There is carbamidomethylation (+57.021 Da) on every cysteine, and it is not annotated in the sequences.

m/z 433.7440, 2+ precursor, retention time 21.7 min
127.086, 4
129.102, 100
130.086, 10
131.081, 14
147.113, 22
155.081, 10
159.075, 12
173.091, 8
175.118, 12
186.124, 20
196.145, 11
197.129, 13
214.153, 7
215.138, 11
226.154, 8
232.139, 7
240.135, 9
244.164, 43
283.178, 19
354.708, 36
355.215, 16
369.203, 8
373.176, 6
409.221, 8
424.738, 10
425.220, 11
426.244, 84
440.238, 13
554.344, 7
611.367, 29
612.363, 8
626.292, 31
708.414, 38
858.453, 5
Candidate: GTPGKPGPR [99%]
PTMs: none
Formula: C37H63N13O11
Calculated monoisotopic mass: 865.4770 Da
Mass error: -4.1 ppm
Intensity explained: 38%
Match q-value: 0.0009
Taxon: Rattus norvegicus
Observed mass: 865.473 Da
Annotated peaks: y4 426.244 | y7 708.414 | y7²⁺ 354.708 | y6 611.367 | a2 131.081 | y1 175.118 | b2 159.075 | precursor-H2O²⁺ 424.738 | y4-NH3 409.221 | y5 554.344

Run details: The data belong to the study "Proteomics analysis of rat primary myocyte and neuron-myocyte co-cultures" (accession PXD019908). Sample species: Rattus norvegicus. The protease used was trypsin. Instrument = Q Exactive.